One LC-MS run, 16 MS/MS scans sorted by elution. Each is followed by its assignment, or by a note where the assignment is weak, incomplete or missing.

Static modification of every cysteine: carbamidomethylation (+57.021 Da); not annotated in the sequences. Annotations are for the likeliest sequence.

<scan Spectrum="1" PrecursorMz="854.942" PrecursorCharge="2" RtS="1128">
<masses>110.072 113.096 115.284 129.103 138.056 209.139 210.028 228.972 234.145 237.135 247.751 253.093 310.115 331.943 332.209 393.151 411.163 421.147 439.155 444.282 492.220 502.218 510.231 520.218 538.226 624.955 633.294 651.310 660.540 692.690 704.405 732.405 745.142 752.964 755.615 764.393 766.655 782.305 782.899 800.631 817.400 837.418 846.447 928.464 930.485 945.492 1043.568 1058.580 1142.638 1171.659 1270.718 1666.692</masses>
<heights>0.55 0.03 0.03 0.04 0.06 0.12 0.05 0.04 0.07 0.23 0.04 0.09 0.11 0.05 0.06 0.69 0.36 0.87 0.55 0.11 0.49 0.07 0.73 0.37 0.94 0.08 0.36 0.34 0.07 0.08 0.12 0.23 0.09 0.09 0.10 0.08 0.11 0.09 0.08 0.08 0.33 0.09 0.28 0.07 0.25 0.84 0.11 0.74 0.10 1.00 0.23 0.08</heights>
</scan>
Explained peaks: 234.145 y2, 444.282 y4, 945.492 y8, 1058.580 y9, 1171.659 y10, 1270.718 y11, 704.405 y12^2, 439.155 b4, 538.226 b5, 651.310 b6, 764.393 b7, 129.103 y1-18, 928.464 y8-17, 421.147 b4-18, 520.218 b5-18, 411.163 a4, 510.231 a5, 209.139 int(HV-28), 237.135 int(HV), 253.093 int(DH), 310.115 int(GDH), 502.218 int(GQCR), 110.072 imm(H)
Rank 1: EGDHVIIGQCRPLSK, almost certain
Stretches of unproven order: E1-D3, G8-R11, P12-L13, S14-K15

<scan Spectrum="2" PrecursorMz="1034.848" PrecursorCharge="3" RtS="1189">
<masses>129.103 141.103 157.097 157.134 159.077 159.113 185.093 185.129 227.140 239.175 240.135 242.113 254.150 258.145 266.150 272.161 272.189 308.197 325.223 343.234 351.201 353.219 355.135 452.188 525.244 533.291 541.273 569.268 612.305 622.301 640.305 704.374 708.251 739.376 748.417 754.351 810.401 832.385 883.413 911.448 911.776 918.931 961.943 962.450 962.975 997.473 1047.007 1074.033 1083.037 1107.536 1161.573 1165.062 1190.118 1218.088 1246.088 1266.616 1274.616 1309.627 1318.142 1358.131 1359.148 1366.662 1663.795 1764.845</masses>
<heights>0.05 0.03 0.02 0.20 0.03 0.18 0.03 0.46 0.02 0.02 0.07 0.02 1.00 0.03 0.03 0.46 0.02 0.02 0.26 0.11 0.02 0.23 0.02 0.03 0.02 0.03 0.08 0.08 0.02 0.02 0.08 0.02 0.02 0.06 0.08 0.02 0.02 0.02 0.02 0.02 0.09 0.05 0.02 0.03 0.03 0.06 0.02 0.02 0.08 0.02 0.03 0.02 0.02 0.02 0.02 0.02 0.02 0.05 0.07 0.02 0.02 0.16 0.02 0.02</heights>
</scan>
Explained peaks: 533.291 y4, 748.417 y6, 1663.795 y19, 832.385 y19^2, 1764.845 y20, 961.943 y22^2, 997.473 y23^2, 1047.007 y24^2, 1246.088 y30^2, 1274.616 y31^2, 1318.142 y32^2, 1366.662 y33^2, 185.129 b2, 272.161 b3, 129.103 y1-18, 258.145 y2-18, 1074.033 y25-17^2, 1309.627 y32-17^2, 1358.131 y33-17^2, 254.150 b3-18, 353.219 b4-18, 157.134 a2, 157.097 int(GV), 159.077 int(AS), 185.093 int(PS), 242.113 int(PSG), 962.450 y22^2 isotope
Rank 1: LASVPSGGGGGVAVASATSGGGGGGGASAAESKKEEK, highly likely
Stretches of unproven order: L1-A2, G8-A13, S16-A17, S19-E31, S32-K33, K34-K37

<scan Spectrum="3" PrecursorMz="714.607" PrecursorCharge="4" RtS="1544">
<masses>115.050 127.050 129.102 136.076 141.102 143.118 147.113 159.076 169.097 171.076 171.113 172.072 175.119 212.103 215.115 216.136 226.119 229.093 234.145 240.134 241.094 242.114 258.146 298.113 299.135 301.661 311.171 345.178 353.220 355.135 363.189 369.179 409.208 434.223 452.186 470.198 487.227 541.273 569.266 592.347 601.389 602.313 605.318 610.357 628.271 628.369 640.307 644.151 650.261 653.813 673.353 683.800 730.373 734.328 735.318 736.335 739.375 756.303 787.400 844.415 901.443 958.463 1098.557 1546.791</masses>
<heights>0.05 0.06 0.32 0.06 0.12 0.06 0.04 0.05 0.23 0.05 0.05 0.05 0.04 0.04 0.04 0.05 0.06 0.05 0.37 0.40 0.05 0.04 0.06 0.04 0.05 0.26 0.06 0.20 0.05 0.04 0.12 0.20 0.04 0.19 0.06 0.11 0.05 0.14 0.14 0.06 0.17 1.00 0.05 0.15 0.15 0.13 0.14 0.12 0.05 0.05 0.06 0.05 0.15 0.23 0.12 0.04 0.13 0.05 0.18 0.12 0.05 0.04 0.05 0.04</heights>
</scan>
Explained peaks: 147.113 y1, 234.145 y2, 363.189 y3, 434.223 y4, 602.313 y6, 301.661 y6^2, 673.353 y7, 730.373 y8, 787.400 y9, 844.415 y10, 901.443 y11, 958.463 y12, 258.146 b2, 628.369 b6, 129.102 y1-18, 216.136 y2-18, 345.178 y3-18, 736.335 y19-18^2, 240.134 b2-18, 353.220 b3-18, 610.357 b6-18, 115.050 int(GG), 141.102 int(AP-28), 143.118 int(VA-28), 159.076 int(AS), 169.097 int(AP), 171.113 int(VA), 172.072 int(GGG), 226.119 int(GAP), 229.093 int(GGGG), 242.114 int(PSG), 299.135 int(PSGG), 311.171 int(APAA), 369.179 int(PAAE)
Rank 1: EKLASVPSGGGGGVAVASATSGGGGGGGAPAAESK, highly likely
Stretches of unproven order: E1-K2, L3-V6, P7-G23, P30-A31

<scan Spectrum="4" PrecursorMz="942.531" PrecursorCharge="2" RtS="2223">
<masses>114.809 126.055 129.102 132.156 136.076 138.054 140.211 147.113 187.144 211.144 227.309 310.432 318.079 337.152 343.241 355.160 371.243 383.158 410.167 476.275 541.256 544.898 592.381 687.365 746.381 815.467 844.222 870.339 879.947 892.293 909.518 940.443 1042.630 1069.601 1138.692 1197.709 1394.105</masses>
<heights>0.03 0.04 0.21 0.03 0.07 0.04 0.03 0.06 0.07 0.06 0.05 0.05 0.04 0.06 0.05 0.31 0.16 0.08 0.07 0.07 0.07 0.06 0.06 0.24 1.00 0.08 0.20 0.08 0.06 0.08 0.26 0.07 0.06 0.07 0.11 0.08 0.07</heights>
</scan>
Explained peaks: 147.113 y1, 476.275 y4, 687.365 y6, 815.467 y7, 1138.692 y10, 371.243 b3, 746.381 b6, 1069.601 b9, 1197.709 b10, 129.102 y1-18, 187.144 a2, 211.144 int(PL), 136.076 imm(Y)
Rank 1: TIRYPDPLIKPNDTIK, highly likely
Stretches of unproven order: T1-R3, Y4-D6, P7-I9, P11-N12, D13-I15

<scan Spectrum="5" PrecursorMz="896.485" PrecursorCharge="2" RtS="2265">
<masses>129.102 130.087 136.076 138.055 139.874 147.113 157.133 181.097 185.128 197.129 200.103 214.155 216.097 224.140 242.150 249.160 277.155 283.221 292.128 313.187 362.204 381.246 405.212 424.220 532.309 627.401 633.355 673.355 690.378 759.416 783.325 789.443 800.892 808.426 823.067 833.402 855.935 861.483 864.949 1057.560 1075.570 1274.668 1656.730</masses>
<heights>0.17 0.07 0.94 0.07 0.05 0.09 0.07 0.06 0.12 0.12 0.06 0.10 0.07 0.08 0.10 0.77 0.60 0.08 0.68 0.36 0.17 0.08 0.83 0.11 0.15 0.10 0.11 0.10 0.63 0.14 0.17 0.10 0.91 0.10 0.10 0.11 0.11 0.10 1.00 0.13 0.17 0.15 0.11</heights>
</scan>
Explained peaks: 147.113 y1, 362.204 y3, 532.309 y5, 633.355 y6, 690.378 y7, 789.443 y8, 1075.570 y12, 1274.668 y14, 277.155 b2, 405.212 b3, 129.102 y1-18, 130.087 y1-17, 673.355 y7-17, 1057.560 y12-18, 249.160 a2, 157.133 int(LA-28), 185.128 int(LA), 200.103 int(AQ), 214.155 int(QL-28), 216.097 int(NT), 242.150 int(QL), 292.128 int(YQ), 313.187 int(QLA), 136.076 imm(Y)
Rank 1: LYQLAQGGTAVGTGLNTK, about even; alternatively IYQLAQGGTAVGTGLNTK, about even
The sequence fits with Ile and with Leu.

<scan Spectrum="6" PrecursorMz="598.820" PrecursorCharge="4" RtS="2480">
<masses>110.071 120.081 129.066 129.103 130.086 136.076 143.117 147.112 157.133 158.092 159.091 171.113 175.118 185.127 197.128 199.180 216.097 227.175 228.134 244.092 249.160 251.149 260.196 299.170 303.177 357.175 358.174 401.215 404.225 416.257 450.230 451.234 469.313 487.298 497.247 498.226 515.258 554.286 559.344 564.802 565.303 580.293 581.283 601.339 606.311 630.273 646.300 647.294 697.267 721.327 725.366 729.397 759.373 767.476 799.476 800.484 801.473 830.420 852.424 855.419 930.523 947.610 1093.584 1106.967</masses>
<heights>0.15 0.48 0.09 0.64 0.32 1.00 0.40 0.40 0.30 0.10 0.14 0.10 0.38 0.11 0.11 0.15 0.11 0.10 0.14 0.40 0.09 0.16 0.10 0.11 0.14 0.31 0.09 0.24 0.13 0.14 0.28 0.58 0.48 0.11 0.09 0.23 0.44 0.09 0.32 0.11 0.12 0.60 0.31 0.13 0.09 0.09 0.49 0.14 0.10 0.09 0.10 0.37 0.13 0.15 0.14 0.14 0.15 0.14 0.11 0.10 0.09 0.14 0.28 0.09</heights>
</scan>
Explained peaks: 147.112 y1, 260.196 y2, 559.344 y5, 801.473 y7, 930.523 y8, 1093.584 y9, 515.258 b5, 646.300 b6, 759.373 b7, 830.420 b8, 129.103 y1-18, 130.086 y1-17, 497.247 b5-18, 498.226 b5-17, 299.170 int(AIN), 357.175 int(INE), 136.076 imm(Y)
Rank 1: KSNGQMLAINEIYEKNPTTIK, almost certain
Stretches of unproven order: K1-Q5, I9-I12, K15-N16, P17-T19

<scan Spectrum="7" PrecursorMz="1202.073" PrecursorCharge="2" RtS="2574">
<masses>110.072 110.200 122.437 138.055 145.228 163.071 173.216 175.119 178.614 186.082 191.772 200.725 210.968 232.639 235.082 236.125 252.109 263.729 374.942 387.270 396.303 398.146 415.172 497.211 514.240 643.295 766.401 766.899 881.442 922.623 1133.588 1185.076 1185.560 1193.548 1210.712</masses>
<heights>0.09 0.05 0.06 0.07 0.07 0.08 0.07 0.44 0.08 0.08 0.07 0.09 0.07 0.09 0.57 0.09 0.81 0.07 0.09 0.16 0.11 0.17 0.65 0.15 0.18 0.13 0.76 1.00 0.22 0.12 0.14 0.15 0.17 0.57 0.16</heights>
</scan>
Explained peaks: 175.119 y1, 387.270 y3, 1133.588 y9, 766.401 y13^2, 252.109 b2, 415.172 b3, 514.240 b4, 235.082 b2-17, 398.146 b3-17, 497.211 b4-17, 110.072 imm(H), 766.899 y13^2 isotope
Rank 1: NHYVEGGDAGNRENFINELVR, highly likely
Stretches of unproven order: N1-H2, E5-D8, A9-R12, E13-E18, L19-V20

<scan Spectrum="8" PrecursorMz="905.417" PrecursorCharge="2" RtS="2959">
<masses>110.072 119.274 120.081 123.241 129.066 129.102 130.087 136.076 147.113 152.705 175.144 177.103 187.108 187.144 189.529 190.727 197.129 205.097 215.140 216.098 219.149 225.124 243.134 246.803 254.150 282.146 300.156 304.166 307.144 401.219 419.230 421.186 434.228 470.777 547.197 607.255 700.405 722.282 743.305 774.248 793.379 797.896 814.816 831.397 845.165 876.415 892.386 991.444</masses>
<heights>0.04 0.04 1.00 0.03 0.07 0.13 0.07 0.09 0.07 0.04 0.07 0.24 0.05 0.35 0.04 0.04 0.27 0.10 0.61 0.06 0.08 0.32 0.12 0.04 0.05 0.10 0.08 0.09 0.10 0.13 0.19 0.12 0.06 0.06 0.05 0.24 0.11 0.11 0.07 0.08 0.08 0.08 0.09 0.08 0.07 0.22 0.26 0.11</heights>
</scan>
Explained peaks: 147.113 y1, 307.144 y2, 421.186 y3, 607.255 y5, 722.282 y6, 892.386 y8, 991.444 y9, 243.134 b2, 300.156 b3, 129.102 y1-18, 130.087 y1-17, 225.124 b2-18, 282.146 b3-18, 215.140 a2, 177.103 int(GF-28), 187.108 int(VS), 205.097 int(GF), 304.166 int(GFV), 120.081 imm(F)
Rank 1: EIGFVSADVGLDADNCK, almost certain
Stretches of unproven order: E1-I2, F4-D8, G10-L11, A13-D14

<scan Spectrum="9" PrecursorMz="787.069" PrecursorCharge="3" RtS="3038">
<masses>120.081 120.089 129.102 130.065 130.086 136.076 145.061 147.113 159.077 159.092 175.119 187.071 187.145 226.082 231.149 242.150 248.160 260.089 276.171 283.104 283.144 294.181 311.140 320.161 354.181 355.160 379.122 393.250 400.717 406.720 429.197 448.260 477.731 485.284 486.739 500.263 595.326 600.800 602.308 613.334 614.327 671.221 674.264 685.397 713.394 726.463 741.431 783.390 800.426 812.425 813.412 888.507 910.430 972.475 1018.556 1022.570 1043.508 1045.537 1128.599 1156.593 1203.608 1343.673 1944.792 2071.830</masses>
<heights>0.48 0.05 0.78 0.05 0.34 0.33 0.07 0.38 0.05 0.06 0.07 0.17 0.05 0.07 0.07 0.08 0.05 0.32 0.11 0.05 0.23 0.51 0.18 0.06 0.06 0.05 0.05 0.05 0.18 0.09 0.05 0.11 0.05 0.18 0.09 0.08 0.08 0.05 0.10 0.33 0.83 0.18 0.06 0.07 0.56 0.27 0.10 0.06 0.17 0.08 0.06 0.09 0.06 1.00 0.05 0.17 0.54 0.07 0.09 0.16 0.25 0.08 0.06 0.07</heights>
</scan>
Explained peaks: 147.113 y1, 294.181 y2, 393.250 y3, 613.334 y5, 741.431 y6, 888.507 y7, 1203.608 y10, 602.308 y10^2, 485.284 b4, 614.327 b5, 713.394 b6, 800.426 b7, 400.717 b7^2, 972.475 b9, 486.739 b9^2, 1043.508 b10, 1156.593 b11, 129.102 y1-18, 130.086 y1-17, 276.171 y2-18, 500.263 y8-18^2, 477.731 b9-18^2, 685.397 a6, 1128.599 a11, 145.061 int(SG), 159.077 int(DA-28), 187.071 int(DA), 242.150 int(ALG), 260.089 int(SGD), 320.161 int(GYV), 429.197 int(LGEE), 120.081 imm(F), 136.076 imm(Y)
Rank 1: RISQEVSGDALGEEFKGYVFK, about even; alternatively RLSQEVSGDALGEEFKGYVFK, about even
The sequence fits with Ile and with Leu.

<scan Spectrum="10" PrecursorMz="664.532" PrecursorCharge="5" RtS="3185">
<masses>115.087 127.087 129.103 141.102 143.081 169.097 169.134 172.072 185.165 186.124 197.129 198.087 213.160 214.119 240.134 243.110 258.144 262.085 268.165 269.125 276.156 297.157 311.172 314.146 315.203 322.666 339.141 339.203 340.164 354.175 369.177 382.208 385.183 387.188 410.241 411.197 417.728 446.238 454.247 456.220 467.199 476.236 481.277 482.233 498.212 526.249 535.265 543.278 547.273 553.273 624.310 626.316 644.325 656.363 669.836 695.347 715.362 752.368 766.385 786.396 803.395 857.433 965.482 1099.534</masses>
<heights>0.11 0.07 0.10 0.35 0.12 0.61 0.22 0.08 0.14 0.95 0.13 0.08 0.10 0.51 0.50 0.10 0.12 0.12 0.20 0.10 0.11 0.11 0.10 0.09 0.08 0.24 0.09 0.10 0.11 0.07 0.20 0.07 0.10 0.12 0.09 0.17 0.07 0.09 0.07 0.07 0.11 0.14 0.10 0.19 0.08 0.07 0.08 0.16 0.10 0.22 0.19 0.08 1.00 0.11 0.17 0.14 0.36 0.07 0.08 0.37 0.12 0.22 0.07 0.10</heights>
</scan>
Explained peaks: 276.156 y2, 476.236 y4, 547.273 y5, 644.325 y6, 322.666 y6^2, 715.362 y7, 786.396 y8, 857.433 y9, 1099.534 y13, 669.836 y16^2, 214.119 b2, 543.278 b5, 656.363 b6, 803.395 b7, 129.103 y1-18, 258.144 y2-18, 387.188 y3-18, 626.316 y6-18, 965.482 y24-17^2, 297.157 b3-18, 526.249 b5-17, 186.124 a2, 115.087 int(AA-28), 141.102 int(AP-28), 143.081 int(AA), 169.097 int(AP), 169.134 int(PV-28), 172.072 int(GGG), 197.129 int(PV), 240.134 int(AAP), 243.110 int(GAGG), 262.085 int(M[+15.9949]N), 268.165 int(APV), 311.172 int(AAAP), 339.203 int(APVA), 354.175 int(PAAGG), 369.177 int(PAAE), 410.241 int(PVAAA), 411.197 int(PAAGGG), 481.277 int(PVAAAA)
Rank 1: NVTDLIM[+15.9949]NVGAGGGGGAPVAAAAPAAGGGAAAAPAAEEK, highly likely
Stretches of unproven order: N1-V2, T3-L5, N8-A23, P24-A26, G27-A30, A36-E37, E38-K39

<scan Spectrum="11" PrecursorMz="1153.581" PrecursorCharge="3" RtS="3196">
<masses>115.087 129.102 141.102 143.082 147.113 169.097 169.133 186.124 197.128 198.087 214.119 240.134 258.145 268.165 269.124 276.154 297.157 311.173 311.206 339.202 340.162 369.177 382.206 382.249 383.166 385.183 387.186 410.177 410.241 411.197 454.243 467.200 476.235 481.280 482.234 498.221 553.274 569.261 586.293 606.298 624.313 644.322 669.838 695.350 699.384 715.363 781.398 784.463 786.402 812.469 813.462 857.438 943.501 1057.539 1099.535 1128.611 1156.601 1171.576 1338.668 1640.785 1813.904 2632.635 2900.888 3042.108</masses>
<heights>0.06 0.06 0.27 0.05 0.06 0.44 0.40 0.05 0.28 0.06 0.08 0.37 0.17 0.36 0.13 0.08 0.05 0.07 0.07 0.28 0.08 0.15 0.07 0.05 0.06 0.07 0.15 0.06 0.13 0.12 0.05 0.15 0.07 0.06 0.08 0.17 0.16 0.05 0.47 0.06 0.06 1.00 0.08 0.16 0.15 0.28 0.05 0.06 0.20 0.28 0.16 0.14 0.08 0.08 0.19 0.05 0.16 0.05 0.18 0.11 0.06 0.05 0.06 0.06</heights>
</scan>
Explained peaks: 147.113 y1, 276.154 y2, 476.235 y4, 644.322 y6, 715.363 y7, 786.402 y8, 857.438 y9, 1099.535 y13, 1338.668 y16, 669.838 y16^2, 586.293 b5, 699.384 b6, 812.469 b7, 943.501 b8, 1057.539 b9, 1156.601 b10, 1640.785 b18, 129.102 y1-18, 258.145 y2-18, 387.186 y3-18, 385.183 y8-17^2, 454.243 b4-17, 569.261 b5-17, 784.463 a7, 1128.611 a10, 115.087 int(AA-28), 141.102 int(AP-28), 143.082 int(AA), 169.097 int(AP), 169.133 int(PV-28), 186.124 int(NV-28), 197.128 int(PV), 214.119 int(NV), 240.134 int(AAP), 268.165 int(APV), 297.157 int(PAAG), 311.173 int(AAAP), 339.202 int(APVA), 369.177 int(PAAE), 410.241 int(PVAAA), 411.197 int(PAAGGG), 481.280 int(PVAAAA), 498.221 int(PAAEE)
Rank 1: RNVTDLIMNVGAGGGGGAPVAAAAPAAGGGAAAAPAAEEK, highly likely
Stretches of unproven order: R1-D5, G11-A18, P19-A24, P25-A27, G28-A31, P35-A36, A37-E38

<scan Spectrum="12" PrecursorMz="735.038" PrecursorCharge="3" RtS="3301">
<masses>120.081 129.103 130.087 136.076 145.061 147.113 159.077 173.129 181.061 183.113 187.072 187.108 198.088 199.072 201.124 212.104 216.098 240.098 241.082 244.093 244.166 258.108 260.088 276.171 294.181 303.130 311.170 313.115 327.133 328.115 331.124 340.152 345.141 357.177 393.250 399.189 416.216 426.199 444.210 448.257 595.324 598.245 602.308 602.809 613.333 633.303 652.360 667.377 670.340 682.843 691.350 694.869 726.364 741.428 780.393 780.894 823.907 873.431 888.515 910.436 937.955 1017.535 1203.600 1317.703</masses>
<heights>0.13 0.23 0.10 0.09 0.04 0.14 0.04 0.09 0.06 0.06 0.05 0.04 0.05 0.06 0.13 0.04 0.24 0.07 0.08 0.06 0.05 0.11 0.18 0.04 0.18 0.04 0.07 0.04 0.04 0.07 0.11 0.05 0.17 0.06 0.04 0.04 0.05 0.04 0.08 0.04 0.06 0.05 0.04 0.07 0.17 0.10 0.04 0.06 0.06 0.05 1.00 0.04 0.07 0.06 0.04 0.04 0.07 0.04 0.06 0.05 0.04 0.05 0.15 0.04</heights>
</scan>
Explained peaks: 147.113 y1, 294.181 y2, 393.250 y3, 613.333 y5, 741.428 y6, 1017.535 y8, 1203.600 y10, 602.308 y10^2, 780.393 y14^2, 823.907 y15^2, 873.431 y16^2, 937.955 y17^2, 201.124 b2, 129.103 y1-18, 130.087 y1-17, 276.171 y2-18, 183.113 b2-18, 311.170 b3-18, 173.129 a2, 244.093 int(GDA), 260.088 int(SGD), 327.133 int(SQE-18), 331.124 int(SGDA), 345.141 int(SQE), 357.177 int(QEV), 444.210 int(SQEV), 448.257 int(KGYV), 120.081 imm(F), 136.076 imm(Y), 780.894 y14^2 isotope
Rank 1: ISQEVSGDALGEEFKGYVFK, about even; alternatively LSQEVSGDALGEEFKGYVFK, about even
The sequence fits with Ile and with Leu.

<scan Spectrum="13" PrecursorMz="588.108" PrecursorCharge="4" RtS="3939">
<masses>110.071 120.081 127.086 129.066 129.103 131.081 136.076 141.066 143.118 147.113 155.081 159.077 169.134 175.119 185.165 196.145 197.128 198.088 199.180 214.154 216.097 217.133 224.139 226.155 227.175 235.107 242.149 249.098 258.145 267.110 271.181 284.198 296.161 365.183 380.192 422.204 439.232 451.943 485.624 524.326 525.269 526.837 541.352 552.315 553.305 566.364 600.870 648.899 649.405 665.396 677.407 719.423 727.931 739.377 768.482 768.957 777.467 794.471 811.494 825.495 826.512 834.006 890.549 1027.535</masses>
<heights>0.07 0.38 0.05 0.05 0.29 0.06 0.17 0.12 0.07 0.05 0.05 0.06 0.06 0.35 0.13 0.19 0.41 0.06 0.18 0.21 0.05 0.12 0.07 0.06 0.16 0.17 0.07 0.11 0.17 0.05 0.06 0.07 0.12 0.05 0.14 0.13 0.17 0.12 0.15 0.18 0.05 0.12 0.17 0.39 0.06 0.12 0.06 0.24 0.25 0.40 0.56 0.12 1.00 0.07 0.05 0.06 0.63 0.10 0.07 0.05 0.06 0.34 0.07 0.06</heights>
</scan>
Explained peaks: 175.119 y1, 541.352 y4, 271.181 y4^2, 811.494 y7, 526.837 y9^2, 648.899 y11^2, 677.407 y12^2, 451.943 y12^3, 727.931 y13^2, 485.624 y13^3, 777.467 y14^2, 834.006 y15^2, 890.549 y16^2, 242.149 b2, 524.326 y4-17, 719.423 y13-17^2, 768.957 y14-17^2, 825.495 y15-17^2, 224.139 b2-18, 296.161 b3-17, 439.232 b5-18, 552.315 b6-18, 665.396 b7-18, 214.154 a2, 127.086 int(GP-28), 131.081 int(AS-28), 141.066 int(AS-18), 155.081 int(GP), 159.077 int(AS), 169.134 int(VP-28), 197.128 int(VP), 198.088 int(ASG-18), 199.180 int(LL-28), 216.097 int(ASG), 227.175 int(LL), 258.145 int(SGL), 284.198 int(GLL), 120.081 imm(F), 649.405 y11^2 isotope
Rank 1: QLASGLLLVTGPFKINGVPLRR, almost certain
Stretches of unproven order: Q1-L2, A3-L6, P12-F13, K14-I15, N16-V18, P19-R21

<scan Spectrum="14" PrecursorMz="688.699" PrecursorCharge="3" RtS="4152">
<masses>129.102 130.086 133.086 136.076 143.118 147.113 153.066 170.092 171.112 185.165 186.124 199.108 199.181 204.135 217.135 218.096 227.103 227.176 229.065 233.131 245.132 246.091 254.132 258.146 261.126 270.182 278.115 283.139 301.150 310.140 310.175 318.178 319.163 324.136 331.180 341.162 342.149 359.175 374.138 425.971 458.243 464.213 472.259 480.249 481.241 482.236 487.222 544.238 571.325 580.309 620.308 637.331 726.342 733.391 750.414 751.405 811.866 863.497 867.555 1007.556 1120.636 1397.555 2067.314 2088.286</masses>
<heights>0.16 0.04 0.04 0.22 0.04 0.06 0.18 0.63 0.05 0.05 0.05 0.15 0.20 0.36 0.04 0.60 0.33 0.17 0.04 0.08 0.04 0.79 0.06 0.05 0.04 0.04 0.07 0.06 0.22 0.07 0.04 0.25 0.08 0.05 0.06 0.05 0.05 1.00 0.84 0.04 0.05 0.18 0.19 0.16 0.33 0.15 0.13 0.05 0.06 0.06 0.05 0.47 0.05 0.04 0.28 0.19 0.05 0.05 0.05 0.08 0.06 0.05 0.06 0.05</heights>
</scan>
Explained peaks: 147.113 y1, 204.135 y2, 318.178 y3, 481.241 y4, 580.309 y5, 637.331 y6, 750.414 y7, 863.497 y8, 1007.556 y10, 1120.636 y11, 246.091 b2, 359.175 b3, 472.259 b4, 571.325 b5, 129.102 y1-18, 130.086 y1-17, 186.124 y2-18, 301.150 y3-17, 464.213 y4-17, 620.308 y6-17, 733.391 y7-17, 229.065 b2-17, 341.162 b3-18, 342.149 b3-17, 218.096 a2, 331.180 a3, 143.118 int(IG-28), 171.112 int(IG), 199.108 int(PE-28), 199.181 int(II-28), 217.135 int(MI-28), 227.103 int(PE), 227.176 int(II), 233.131 int(M[+15.9949]I-28), 245.132 int(MI), 258.146 int(IGS), 261.126 int(M[+15.9949]I), 270.182 int(IGV), 278.115 int(YN), 374.138 int(PEM[+15.9949]), 487.222 int(PEM[+15.9949]I), 136.076 imm(Y)
Rank 1: NMIIVPEM[+15.9949]IGSIIGVYNGK, almost certain
Stretches of unproven order: N1-M2, P6-M8, G10-S11

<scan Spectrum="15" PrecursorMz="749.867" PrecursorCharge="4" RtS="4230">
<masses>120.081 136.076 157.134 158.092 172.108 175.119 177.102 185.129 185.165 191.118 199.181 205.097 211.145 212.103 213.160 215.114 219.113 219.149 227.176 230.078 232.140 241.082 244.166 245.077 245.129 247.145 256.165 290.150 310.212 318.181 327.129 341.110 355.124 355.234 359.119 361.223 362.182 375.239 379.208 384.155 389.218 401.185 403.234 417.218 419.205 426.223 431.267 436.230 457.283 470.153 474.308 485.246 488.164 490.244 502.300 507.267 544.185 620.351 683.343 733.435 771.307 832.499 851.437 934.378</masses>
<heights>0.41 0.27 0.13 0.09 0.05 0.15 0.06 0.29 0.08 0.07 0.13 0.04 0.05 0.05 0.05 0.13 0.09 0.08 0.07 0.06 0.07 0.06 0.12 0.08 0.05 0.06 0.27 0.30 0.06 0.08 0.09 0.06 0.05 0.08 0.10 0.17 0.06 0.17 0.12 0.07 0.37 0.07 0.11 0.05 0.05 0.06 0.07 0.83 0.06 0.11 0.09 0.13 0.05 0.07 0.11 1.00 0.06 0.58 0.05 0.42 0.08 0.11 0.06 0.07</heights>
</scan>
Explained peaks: 175.119 y1, 232.140 y2, 379.208 y3, 436.230 y4, 507.267 y5, 620.351 y6, 733.435 y7, 832.499 y8, 185.129 b2, 256.165 b3, 403.234 b4, 502.300 b5, 158.092 y1-17, 215.114 y2-17, 362.182 y3-17, 419.205 y4-17, 490.244 y5-17, 157.134 a2, 375.239 a4, 474.308 a5, 177.102 int(GF-28), 185.165 int(VL-28), 191.118 int(AF-28), 199.181 int(LI-28), 205.097 int(GF), 212.103 int(PN), 213.160 int(VL), 219.113 int(AF), 219.149 int(FV-28), 227.176 int(LI), 230.078 int(ND), 245.077 int(DE), 247.145 int(FV), 290.150 int(AAF), 318.181 int(AFV), 327.129 int(PND), 341.110 int(END-18), 355.234 int(LIAG), 359.119 int(END), 384.155 int(PNDG), 389.218 int(AAFV), 488.164 int(EEND), 544.185 int(PNDGC), 120.081 imm(F), 136.076 imm(Y)
Rank 1: IAAFVPNDGCLNYIEENDEVLIAGFGR, highly likely
Stretches of unproven order: I1-A2, P6-E19

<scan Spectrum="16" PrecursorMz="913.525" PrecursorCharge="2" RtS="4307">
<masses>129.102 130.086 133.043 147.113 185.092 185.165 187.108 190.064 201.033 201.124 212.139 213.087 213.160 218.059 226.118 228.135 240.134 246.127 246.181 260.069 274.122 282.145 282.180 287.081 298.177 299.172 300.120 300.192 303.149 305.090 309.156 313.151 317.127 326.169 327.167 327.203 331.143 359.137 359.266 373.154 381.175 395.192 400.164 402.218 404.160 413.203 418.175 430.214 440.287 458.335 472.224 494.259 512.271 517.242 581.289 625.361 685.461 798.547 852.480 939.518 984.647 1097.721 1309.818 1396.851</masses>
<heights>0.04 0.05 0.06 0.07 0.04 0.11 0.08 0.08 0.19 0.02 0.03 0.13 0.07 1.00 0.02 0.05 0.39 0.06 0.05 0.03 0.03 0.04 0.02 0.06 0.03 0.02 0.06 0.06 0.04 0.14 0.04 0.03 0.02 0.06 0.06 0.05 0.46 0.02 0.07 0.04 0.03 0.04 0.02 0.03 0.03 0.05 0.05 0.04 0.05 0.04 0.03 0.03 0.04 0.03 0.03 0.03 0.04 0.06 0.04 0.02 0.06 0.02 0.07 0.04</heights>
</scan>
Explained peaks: 147.113 y1, 246.181 y2, 359.266 y3, 458.335 y4, 685.461 y6, 798.547 y7, 984.647 y9, 1097.721 y10, 1309.818 y12, 1396.851 y13, 218.059 b2, 331.143 b3, 430.214 b4, 517.242 b5, 129.102 y1-18, 130.086 y1-17, 190.064 a2, 303.149 a3, 402.218 a4, 185.092 int(SP), 185.165 int(IV-28), 187.108 int(VS), 201.124 int(LS), 213.087 int(PD), 213.160 int(IV), 228.135 int(LN), 246.127 int(CI-28), 274.122 int(CI), 282.180 int(IVS-18), 300.120 int(SPD), 300.192 int(IVS), 326.169 int(PDL), 327.203 int(VLN), 413.203 int(SPDL), 440.287 int(VLNL), 512.271 int(PDLSV), 625.361 int(PDLSVL), 133.043 imm(C(cam))
Rank 1: GCIVSPDLSVLNLVIVK, almost certain
Stretches of unproven order: G1-C2, P6-D7, S9-V10, N12-L13

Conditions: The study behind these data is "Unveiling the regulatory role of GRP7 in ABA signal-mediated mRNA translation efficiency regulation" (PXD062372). The sample analysed here came from Arabidopsis thaliana. The sample: material: seedlings, 3 days old; strain: Col-0; genotype: pACTIN2::FLAG-eL18y transgenic; extract: anti-FLAG immunoprecipitate; method: in-gel digest, nanoLC-MS/MS Q Exactive. Proteins were cut into peptides with trypsin. Fragmentation type: HCD.